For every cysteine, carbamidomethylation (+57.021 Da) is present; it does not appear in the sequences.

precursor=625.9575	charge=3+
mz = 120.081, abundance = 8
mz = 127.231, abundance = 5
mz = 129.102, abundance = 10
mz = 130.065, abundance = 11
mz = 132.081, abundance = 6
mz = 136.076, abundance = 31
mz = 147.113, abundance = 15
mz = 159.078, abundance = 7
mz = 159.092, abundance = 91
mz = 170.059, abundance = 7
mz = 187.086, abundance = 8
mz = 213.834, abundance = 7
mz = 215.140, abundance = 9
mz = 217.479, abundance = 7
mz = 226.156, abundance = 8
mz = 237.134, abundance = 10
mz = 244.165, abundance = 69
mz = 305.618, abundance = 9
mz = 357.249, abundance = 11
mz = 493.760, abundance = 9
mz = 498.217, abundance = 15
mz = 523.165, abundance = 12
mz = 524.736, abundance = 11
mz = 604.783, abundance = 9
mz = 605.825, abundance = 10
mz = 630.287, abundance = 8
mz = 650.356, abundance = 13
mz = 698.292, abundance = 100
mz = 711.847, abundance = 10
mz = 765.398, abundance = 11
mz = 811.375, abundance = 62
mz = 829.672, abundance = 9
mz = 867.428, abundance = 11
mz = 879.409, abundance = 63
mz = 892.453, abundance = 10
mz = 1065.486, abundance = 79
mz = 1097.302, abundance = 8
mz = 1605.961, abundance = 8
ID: HVM[+15.9949]NEALWDDYELPK, 99%
Calculated mass: 1874.8509 Da | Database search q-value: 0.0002 | From protein: Probable RNA-binding protein EIF1AD (LOC113491798, A0A7E5V917) | Position in protein: 9-23
Peak labels: 129.102 [y1-H2O+], 136.076 [immonium Y], 147.113 [y1+], 159.092 [immonium W], 226.156 [y2-H2O+], 237.134 [b2+], 244.165 [y2+], 305.618 [b5-NH3++], 357.249 [y3+], 498.217 [b4+], 523.165 [internal DDYE], 524.736 [y8-NH3++], 698.292 [b6+], 811.375 [b7+], 879.409 [y7+], 1065.486 [y8+]

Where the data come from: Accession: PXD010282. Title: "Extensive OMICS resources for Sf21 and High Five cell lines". The study's record names Spodoptera frugiperda and Trichoplusia ni. Conditions of this sample: strain: High Five; material: cells; extract: tryptic peptides, high pH reversed-phase prefractionated; method: MaxQuant Andromeda peak list, HCD FTMS. Peptides were produced with trypsin as the protease. The software merged each recognised isotope cluster into one peak at charge 1.